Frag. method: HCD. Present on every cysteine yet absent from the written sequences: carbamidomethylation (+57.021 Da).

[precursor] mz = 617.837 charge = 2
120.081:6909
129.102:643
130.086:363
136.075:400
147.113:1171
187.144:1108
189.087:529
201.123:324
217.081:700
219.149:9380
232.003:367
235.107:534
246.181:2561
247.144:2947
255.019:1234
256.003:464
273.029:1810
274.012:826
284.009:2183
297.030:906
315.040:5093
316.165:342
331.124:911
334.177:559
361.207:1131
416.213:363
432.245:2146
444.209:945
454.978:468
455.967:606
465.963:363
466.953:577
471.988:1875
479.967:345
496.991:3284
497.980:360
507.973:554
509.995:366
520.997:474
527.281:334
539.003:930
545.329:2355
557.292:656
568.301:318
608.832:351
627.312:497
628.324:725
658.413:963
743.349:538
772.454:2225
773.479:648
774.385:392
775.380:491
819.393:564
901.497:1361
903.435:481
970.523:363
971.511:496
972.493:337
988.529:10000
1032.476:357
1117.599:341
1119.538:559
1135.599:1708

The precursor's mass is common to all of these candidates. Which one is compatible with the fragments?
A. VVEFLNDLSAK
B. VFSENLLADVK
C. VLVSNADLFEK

B
Matched fragment ions of the b and y series: 3 for A, 13 for B and 3 for C.

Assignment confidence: 0.99
Labelled peaks:
120.08 immonium F
129.10 y1-H2O
130.09 y1-NH3
147.11 y1
189.09 internal-SE-CO
217.08 internal-SE
219.15 a2
235.11 internal-FS
246.18 y2
247.14 b2
316.17 b3-H2O
331.12 internal-SEN
334.18 b3
361.21 y3
432.25 y4
444.21 internal-SENL
545.33 y5
568.30 y10^2
608.83 precursor-H2O^2
658.41 y6
772.45 y7
901.50 y8
970.52 y9-H2O
971.51 y9-NH3
988.53 y9
1135.60 y10